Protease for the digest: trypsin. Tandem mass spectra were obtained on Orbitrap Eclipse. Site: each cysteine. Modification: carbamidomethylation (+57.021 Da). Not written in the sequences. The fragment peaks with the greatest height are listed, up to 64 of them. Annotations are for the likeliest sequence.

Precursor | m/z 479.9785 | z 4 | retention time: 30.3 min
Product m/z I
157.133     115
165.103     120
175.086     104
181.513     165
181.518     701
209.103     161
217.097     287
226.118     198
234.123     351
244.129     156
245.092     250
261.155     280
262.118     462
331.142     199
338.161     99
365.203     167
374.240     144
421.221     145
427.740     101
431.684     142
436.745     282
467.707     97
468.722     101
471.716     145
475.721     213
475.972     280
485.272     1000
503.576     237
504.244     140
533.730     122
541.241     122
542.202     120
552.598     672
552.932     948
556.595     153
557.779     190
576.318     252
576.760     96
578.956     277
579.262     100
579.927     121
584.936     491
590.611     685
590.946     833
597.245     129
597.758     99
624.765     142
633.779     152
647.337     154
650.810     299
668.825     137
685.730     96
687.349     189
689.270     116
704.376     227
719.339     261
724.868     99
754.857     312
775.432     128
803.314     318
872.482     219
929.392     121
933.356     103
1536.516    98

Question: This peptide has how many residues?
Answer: It contains 17 residues.

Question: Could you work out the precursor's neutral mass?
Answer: 1915.885 Da, which is the difference m/z − 1.00728 multiplied by 4.

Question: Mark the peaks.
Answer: 261.155 -> y2, 374.240 -> y3, 576.318 -> y5, 704.376 -> y6, 421.221 -> y7(2+), 557.779 -> y10(2+), 650.810 -> y12(2+), 719.339 -> y13(2+), 754.857 -> y14(2+), 503.576 -> y14(3+), 552.598 -> y15(3+), 590.611 -> y16(3+), 262.118 -> b2, 244.129 -> y2-NH3, 687.349 -> y6-NH3, 245.092 -> b2-NH3, 234.123 -> a2, 475.721 -> precursor-NH3(4+), 331.142 -> internal QAM, 475.972 -> precursor-NH3(4+) M+1, 552.932 -> y15(3+) M+1, 590.946 -> y16(3+) M+1

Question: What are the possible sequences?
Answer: FNFAHGEMAAHQAMLNK, 0.99

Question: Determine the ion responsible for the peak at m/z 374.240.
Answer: m/z 374.240: y3, the last 3 residues (LNK), charge 1+.